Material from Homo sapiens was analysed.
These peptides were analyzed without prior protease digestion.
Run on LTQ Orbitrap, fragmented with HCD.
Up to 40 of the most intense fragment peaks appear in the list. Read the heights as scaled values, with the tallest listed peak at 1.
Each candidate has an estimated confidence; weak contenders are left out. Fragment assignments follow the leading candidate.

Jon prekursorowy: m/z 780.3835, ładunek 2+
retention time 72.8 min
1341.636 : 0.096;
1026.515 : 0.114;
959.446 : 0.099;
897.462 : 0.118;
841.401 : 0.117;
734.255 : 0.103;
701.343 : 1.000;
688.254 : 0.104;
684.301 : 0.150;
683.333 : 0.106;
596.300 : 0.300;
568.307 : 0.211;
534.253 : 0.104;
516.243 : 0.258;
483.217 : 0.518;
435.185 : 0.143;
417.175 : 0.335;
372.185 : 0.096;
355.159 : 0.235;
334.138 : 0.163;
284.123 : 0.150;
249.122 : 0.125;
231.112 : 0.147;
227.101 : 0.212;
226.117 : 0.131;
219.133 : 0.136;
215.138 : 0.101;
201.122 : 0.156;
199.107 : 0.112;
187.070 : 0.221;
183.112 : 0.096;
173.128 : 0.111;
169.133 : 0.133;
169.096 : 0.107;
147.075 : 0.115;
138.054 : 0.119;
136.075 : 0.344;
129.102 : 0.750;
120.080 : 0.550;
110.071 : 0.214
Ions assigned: F immonium (120.080), b2 (187.070), internal EP-CO (199.107), y2-H2O (201.122), y2 (219.133), internal EP (227.101), internal FT-H2O (231.112), internal FT (249.122), internal PEG (284.123), b3 (334.138), internal PEGA (355.159), b4-H2O (417.175), b4 (435.185), internal PEGAQ (483.217), b5-H2O (516.243), b5 (534.253), internal PEGAQL (596.300), y7-H2O (683.333), y7 (701.343), b8-H2O (841.401), y9 (897.462), b13 (1341.636)
Peptide: GEFTVEPVPEGAQLS
Confidence in the match: secure, 99%
Elemental formula: C69H106N16O25; Calculated mass: 1558.7515 Da; Mass error: +0.6 ppm; Bond coverage: 7 of 14; Neutral mass: 1558.752 Da; Residues whose order the peaks leave open: G1-E2, P7-V8, P9-Q13, L14-S15